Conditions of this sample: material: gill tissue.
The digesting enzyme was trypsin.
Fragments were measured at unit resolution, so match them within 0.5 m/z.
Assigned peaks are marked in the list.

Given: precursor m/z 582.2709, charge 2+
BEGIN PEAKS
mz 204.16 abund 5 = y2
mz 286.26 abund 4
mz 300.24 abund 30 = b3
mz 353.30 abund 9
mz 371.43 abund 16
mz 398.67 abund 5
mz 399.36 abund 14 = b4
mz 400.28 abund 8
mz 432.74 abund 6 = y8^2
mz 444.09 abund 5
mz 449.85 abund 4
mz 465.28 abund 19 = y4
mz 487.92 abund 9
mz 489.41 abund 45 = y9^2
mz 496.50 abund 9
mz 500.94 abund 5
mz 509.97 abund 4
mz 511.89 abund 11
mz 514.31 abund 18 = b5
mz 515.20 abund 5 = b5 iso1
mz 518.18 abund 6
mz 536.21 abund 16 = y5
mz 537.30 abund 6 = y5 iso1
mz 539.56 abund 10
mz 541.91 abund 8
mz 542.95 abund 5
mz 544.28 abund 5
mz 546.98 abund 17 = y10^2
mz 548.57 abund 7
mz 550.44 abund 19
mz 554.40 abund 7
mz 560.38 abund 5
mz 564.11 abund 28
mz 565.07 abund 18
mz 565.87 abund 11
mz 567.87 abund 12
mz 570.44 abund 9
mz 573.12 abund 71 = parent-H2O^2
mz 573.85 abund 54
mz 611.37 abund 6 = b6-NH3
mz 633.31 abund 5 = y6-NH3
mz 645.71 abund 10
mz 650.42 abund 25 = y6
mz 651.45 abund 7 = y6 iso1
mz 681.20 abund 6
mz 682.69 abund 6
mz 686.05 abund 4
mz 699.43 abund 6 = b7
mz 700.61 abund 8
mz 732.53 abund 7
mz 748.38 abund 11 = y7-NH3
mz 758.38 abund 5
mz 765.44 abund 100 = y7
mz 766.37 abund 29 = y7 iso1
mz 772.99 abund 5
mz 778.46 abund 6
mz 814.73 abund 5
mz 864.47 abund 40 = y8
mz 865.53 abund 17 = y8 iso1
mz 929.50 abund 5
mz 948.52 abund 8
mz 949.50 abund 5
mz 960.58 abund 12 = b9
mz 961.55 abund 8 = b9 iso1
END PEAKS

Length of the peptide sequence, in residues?
Residue count: 11.

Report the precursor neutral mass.
By the relation M = (m/z − 1.00728) × 2, M is 1162.527 Da.

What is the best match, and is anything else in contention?
ADLVDNANM[Oxidation]GK
Reliability: firm
Also possible: none close

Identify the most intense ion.
The ion observed at m/z 765.44 is y7. It represents the last 7 residues (DNANMGK), charge 1+.

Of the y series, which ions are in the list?
y2, y4, y5, y6, y7, y8, y9 and y10.